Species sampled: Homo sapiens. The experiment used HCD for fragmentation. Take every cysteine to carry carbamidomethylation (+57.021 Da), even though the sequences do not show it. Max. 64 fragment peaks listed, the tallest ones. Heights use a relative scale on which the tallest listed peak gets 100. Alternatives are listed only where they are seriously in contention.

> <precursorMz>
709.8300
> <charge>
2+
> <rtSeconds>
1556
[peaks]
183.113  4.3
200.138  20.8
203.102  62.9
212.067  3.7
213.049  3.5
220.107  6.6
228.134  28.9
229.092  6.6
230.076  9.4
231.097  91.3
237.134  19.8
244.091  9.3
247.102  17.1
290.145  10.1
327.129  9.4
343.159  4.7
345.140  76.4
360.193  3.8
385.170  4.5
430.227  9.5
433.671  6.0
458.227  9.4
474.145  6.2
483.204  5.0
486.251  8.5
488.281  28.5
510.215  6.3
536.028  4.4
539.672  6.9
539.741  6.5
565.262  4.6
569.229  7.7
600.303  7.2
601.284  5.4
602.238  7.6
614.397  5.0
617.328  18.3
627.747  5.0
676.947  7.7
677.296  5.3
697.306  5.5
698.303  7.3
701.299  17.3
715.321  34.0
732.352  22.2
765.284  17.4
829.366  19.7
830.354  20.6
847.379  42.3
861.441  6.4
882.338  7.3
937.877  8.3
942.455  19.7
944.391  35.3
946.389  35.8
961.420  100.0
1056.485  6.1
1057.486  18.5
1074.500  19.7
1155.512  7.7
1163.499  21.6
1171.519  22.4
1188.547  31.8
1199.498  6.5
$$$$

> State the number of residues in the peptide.
It contains 12 residues.

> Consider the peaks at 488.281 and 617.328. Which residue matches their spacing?
Spacing 129.047 -> glutamate (E), residue mass 129.043.

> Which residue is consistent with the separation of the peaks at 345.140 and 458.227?
They sit 113.087 apart, and that matches leucine or isoleucine (L/I) (residue mass 113.084).

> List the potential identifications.
TENLNDDEKLNN
Match confidence: 99%
Could also be: none in contention

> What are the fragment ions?
200.138 [internal NL-CO], 203.102 [a2], 228.134 [internal NL], 229.092 [y2-H2O], 230.076 [y2-NH3], 231.097 [b2], 244.091 [internal EN], 247.102 [y2], 327.129 [b3-H2O], 343.159 [y3-NH3], 345.140 [b3], 430.227 [a4], 458.227 [b4], 474.145 [internal NDDE], 488.281 [y4], 600.303 [y5-NH3], 617.328 [y5], 715.321 [y6-NH3], 732.352 [y6], 829.366 [y7-H2O], 830.354 [y7-NH3], 847.379 [y7], 944.391 [y8-NH3], 961.420 [y8], 1056.485 [y9-H2O], 1057.486 [y9-NH3], 1074.500 [y9], 1155.512 [b10-NH3], 1171.519 [y10-NH3], 1188.547 [y10]

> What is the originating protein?
Plastin-2 (LCP1, P13796), residues 571 to 582.

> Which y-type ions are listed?
y2, y4, y5, y6, y7, y8, y9 and y10.

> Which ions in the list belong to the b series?
b2, b3 and b4.